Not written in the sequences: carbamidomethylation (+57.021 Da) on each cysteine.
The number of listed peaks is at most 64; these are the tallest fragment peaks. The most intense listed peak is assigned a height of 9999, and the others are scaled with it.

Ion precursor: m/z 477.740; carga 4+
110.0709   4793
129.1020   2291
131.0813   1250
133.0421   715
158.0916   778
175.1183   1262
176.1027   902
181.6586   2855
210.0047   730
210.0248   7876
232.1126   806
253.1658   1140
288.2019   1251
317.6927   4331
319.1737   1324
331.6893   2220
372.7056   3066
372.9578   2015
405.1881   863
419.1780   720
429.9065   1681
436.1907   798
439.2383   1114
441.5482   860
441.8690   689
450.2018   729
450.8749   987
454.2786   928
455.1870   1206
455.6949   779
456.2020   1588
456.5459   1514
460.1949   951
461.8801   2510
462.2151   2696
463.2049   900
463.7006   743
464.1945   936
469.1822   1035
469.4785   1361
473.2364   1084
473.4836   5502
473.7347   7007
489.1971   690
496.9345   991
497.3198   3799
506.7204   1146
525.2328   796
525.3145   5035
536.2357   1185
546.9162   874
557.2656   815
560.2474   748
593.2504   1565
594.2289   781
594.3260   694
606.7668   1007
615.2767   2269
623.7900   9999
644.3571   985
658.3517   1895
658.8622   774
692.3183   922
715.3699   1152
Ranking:
  IRPSAHGARPGSQNCGSR	firm, 99%
Mods: only the fixed ones | Formula: C75H126N32O25S | Calculated monoisotopic mass: 1906.9293 Da | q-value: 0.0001 | Order not fixed by the main ion series: I1-R2, P3-S4, G7-S12, G16-S17
Fragment assignments:
110.0709   4793 <Imm-H>
129.1020   2291 <?>
131.0813   1250 <?>
133.0421   715 <Imm-C(cam)>
158.0916   778 <y1-NH3>
175.1183   1262 <y1>
176.1027   902 <?>
181.6586   2855 <?>
210.0047   730 <?>
210.0248   7876 <?>
232.1126   806 <?>
253.1658   1140 <b2-NH3>
288.2019   1251 <?>
317.6927   4331 <?>
319.1737   1324 <y3>
331.6893   2220 <b6++>
372.7056   3066 <?>
372.9578   2015 <?>
405.1881   863 <?>
419.1780   720 <?>
429.9065   1681 <?>
436.1907   798 <?>
439.2383   1114 <b13+++>
441.5482   860 <?>
441.8690   689 <?>
450.2018   729 <?>
450.8749   987 <?>
454.2786   928 <b4>
455.1870   1206 <?>
455.6949   779 <?>
456.2020   1588 <?>
456.5459   1514 <?>
460.1949   951 <?>
461.8801   2510 <y13+++>
462.2151   2696 <y13+++ 13C>
463.2049   900 <?>
463.7006   743 <?>
464.1945   936 <?>
469.1822   1035 <?>
469.4785   1361 <?>
473.2364   1084 <precursor-H2O++++>
473.4836   5502 <precursor-NH3++++>
473.7347   7007 <precursor-NH3++++ 13C>
489.1971   690 <?>
496.9345   991 <?>
497.3198   3799 <a5>
506.7204   1146 <?>
525.2328   796 <?>
525.3145   5035 <b5>
536.2357   1185 <?>
546.9162   874 <y16+++>
557.2656   815 <?>
560.2474   748 <?>
593.2504   1565 <y5>
594.2289   781 <?>
594.3260   694 <b12++>
606.7668   1007 <?>
615.2767   2269 <y12-NH3++>
623.7900   9999 <y12++>
644.3571   985 <b6-H2O>
658.3517   1895 <b13++>
658.8622   774 <?>
692.3183   922 <y13++>
715.3699   1152 <b14++>

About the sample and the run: The sample comes from Mus musculus. Sample details: material: keratinocytes; genotype: Cre-inducible TurboID-MAP3K1 transgenic. The digest was prepared with trypsin. Instrument = Orbitrap Eclipse; fragmentation = HCD.